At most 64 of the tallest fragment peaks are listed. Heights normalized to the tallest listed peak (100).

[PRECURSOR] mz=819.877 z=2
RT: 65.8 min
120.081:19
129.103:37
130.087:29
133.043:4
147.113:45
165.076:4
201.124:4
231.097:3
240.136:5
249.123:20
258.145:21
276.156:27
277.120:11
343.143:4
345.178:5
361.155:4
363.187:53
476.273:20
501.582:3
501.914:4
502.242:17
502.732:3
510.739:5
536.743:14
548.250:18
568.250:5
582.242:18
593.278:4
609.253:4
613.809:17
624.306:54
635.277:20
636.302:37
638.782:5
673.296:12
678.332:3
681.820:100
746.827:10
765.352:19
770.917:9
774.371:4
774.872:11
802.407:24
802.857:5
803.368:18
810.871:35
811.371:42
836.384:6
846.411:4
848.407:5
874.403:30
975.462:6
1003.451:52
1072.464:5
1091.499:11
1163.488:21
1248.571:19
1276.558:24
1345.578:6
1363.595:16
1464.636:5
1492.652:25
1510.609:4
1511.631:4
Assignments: y(1) +K (147.113) | y(2) +E (276.156) | y(3) +S (363.187) | y(4) +L (476.273) | y(5) +C[Carbamidomethyl] (636.302) | y(6) +E (765.352) | y(7) +A (836.384) | y(9)^2 +PA (502.732) | y(10) +S (1091.499) | y(11)^2 +R (624.306) | y(12)^2 +D (681.820) | b(2) +FE (277.120) | b(4) +DR (548.250) | b(5) +S (635.277) | b(7) +PA (803.368) | b(8) +A (874.403) | b(9) +E (1003.451) | b(10) +C[Carbamidomethyl] (1163.488) | b(10)^2 (582.242) | b(11) +L (1276.558) | b(11)^2 (638.782) | b(12) +S (1363.595) | b(13) +E (1492.652) | b(13)^2 (746.827) | y(1)-H2O (129.103) | y(1)-NH3 (130.087) | y(2)-H2O (258.145) | y(3)-H2O (345.178) | b(12)-H2O (1345.578) | b(12)-H2O^2 (673.296) | a(2) (249.123) | a(8) (846.411) | a(11) (1248.571) | a(13) (1464.636) | prec-H2O^2 (810.871) | prec-NH3^2 (811.371) | internal-LS (201.124) | internal-PAA (240.136) | internal-C[Carbamidomethyl]LS-H2O (343.143) | internal-C[Carbamidomethyl]LS (361.155) | imm(F) (120.081) | imm(C(cam)) (133.043)
Call: FEDRSPAAEC[Carbamidomethyl]LSEK, 99%
Formula: C68H107N19O26S | Theoretical neutral mass: 1637.7355 Da | Explained intensity: 85% | Backbone bonds with an ion: 11 of 13 | Protein: Heat shock protein 75 kDa, mitochondrial (TRAP1, Q12931) | Taxon: Homo sapiens | Observed mass: 1637.739 Da | Residues the ladder does not order: F1-E2, P6-A7

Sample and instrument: In terms of species, the sample is from Homo sapiens. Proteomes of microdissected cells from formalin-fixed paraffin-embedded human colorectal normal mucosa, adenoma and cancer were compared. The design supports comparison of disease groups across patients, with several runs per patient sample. Conditions of this sample: material: colorectal tissue, microdissected cells (FFPE); clinical group: adenoma. The peptides result from digestion with trypsin. The peptide ions were fragmented by HCD.